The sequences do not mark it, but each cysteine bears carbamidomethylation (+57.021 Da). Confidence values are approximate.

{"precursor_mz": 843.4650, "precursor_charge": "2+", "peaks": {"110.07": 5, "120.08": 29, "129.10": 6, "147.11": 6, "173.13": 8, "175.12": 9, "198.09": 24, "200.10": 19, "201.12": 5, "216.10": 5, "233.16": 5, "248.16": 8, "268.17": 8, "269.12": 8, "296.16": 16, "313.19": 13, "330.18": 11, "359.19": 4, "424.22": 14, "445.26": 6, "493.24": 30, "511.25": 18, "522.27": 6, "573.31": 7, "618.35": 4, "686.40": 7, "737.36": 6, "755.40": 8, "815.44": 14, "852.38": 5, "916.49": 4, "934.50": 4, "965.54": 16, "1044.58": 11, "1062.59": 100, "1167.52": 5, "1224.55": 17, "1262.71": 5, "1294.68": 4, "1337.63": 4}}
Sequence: (pyro)-QLAQSLPPLHQLETK
Reliability: firm, 99%
Close rivals: nothing close
Modified residues: cyclisation to pyroglutamate on the N-terminus
Formula: C76H124N20O23
Explained intensity: 73%
Precursor neutral mass: 1684.915 Da
Explained peaks:
* 110.07 = Imm-H
* 129.10 = y1-H2O
* 147.11 = y1
* 173.13 = internal SL-CO
* 198.09 = internal QS-H2O
* 200.10 = internal AQ
* 201.12 = internal SL
* 216.10 = internal QS
* 248.16 = y2
* 268.17 = a3
* 296.16 = b3
* 313.19 = internal LAQ
* 359.19 = y3-H2O
* 424.22 = b4
* 445.26 = internal PPLH
* 493.24 = b5-H2O
* 511.25 = b5
* 573.31 = internal PPLHQ
* 618.35 = y5
* 686.40 = internal PPLHQL
* 755.40 = y6
* 965.54 = y8
* 1044.58 = y9-H2O
* 1062.59 = y9
* 1262.71 = y11

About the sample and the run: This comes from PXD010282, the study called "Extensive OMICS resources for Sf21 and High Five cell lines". The study's record names Spodoptera frugiperda and Trichoplusia ni. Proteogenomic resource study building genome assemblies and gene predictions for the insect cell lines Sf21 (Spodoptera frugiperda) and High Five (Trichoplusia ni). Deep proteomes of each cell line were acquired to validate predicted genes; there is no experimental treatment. Recorded for this sample: strain: Sf21; material: cells; extract: tryptic peptides, high pH reversed-phase prefractionated; method: MaxQuant Andromeda peak list, HCD FTMS. Digestion of the proteins employed trypsin. The software merged each recognised isotope cluster into one peak at charge 1.